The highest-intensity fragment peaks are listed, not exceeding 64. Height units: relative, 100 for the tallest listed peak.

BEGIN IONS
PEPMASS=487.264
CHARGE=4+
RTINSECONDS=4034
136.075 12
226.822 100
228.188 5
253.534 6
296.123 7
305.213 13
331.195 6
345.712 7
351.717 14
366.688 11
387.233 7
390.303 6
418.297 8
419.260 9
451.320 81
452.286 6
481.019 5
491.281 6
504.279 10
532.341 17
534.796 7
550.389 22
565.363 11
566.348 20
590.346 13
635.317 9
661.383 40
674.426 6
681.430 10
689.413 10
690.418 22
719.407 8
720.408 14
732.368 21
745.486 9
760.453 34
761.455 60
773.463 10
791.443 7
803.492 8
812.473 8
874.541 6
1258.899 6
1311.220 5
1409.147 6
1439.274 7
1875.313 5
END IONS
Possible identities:
#1 (+304.21)-FLHAPDTYMDK(+304.21) (99%)
Mods: a TMTpro tag on the N-terminus and a TMTpro tag on K11 | Monoisotopic mass: 1945.0265 Da | Cleavages seen: 6 of 10 | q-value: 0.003 | From protein: Fructose-1,6-bisphosphatase (glpX, Q6MLT6)
Assignments: [(451.320, "y1"), (566.348, "y2"), (452.286, "b1"), (565.363, "b2"), (351.717, "b3^2"), (773.463, "b4"), (387.233, "b4^2"), (534.796, "b7-H2O^2"), (674.426, "a3"), (136.075, "immonium Y"), (305.213, "intact tag")]

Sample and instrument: The sample comes from Bdellovibrio bacteriovorus HD100. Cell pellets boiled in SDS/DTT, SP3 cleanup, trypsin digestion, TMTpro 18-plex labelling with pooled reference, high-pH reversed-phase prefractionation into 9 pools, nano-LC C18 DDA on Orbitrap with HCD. Sample conditions: strain: HD100 and K-12 MG1655; material: cell pellet; genotype: wild type; medium: Ca/HEPES buffer. For digestion, trypsin was used. The instrument in this experiment was Orbitrap Fusion Lumos.